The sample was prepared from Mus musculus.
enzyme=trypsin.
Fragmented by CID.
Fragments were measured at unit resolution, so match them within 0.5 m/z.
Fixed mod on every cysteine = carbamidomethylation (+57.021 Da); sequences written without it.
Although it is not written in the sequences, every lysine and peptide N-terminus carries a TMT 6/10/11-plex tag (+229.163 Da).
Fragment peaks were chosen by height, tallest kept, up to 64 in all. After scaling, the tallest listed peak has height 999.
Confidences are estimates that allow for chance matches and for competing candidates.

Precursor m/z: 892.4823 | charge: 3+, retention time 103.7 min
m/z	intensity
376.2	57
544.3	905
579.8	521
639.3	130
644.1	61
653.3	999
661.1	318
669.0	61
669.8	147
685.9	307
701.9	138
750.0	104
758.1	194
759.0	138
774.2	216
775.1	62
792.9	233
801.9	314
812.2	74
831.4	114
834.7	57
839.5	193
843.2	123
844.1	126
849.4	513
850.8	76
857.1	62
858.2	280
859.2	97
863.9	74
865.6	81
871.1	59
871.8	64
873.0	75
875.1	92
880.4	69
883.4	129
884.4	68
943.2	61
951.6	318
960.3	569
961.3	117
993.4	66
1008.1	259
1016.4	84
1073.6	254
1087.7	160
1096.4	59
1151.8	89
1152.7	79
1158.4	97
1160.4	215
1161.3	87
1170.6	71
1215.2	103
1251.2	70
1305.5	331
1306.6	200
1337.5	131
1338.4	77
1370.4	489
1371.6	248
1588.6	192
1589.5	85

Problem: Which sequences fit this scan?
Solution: GRPVSFVDAFPLSIWICQPTR
Chance of being right: 99%

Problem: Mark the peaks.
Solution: 544.3: b8^2; 579.8: b9^2; 639.3: b4; 653.3: b10^2; 661.1: y5; 685.9: y11^2; 701.9: b11^2; 758.1: b12^2; 774.2: y6; 775.1: y6 M+1; 792.9: b13-H2O^2; 801.9: b13^2; 849.4: b14-H2O^2; 858.2: b14^2; 943.2: y7-NH3; 951.6: b15^2; 960.3: y7; 961.3: y7 M+1; 1008.1: b16^2; 1087.7: b17^2; 1151.8: b18^2; 1158.4: b9; 1160.4: y9; 1161.3: y9 M+1; 1251.2: b20^2; 1305.5: b10; 1306.6: b10 M+1; 1370.4: y11; 1371.6: y11 M+1; 1588.6: y13; 1589.5: y13 M+1